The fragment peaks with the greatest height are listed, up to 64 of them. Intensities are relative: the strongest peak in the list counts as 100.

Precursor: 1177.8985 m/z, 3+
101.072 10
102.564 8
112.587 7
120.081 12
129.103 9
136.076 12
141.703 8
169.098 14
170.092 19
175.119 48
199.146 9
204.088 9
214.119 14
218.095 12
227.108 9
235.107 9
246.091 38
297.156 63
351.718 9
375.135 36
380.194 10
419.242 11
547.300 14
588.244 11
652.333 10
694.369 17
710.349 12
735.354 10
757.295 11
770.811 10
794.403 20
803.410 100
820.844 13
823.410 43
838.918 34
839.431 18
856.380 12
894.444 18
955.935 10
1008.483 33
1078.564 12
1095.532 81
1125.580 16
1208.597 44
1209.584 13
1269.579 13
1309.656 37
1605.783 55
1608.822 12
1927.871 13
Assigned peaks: y1 +R (175.119) | y3 +ML (419.242) | y4 +Q (547.300) | y5 +F (694.369) | y6 +E (823.410) | y7 +A (894.444) | y8 +N (1008.483) | y9 +S (1095.532) | y10 +L (1208.597) | y11 +T (1309.656) | y14 +PAQ (1605.783) | y14++ (803.410) | y15++ +A (838.918) | b2 +NM (246.091) | b3 +E (375.135) | b5 +NV (588.244) | y12-H2O++ (710.349) | y14-H2O++ (794.403) | b7-NH3 (757.295) | b15-H2O++ (770.811) | b16-NH3++ (820.844) | a2 (218.095) | int(AP) (169.098) | int(NV) (214.119) | int(PAQ) (297.156) | immonium Q (101.072) | immonium F (120.081)
Top candidate: NMENVDAMGVHTGDSVVVAPAQTLSNAEFQMLR
Confidence: highly likely, 90%
Elemental formula: C148H239N43O51S3
Precursor mass error: +4.1 ppm
Matched intensity: 76%
Backbone bonds with an ion: 15 of 32
Observed mass: 3530.674 Da

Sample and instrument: The sample originates from Homo sapiens. Experimental condition: method: Q Exactive, LC-MS/MS. Dissociation method: HCD.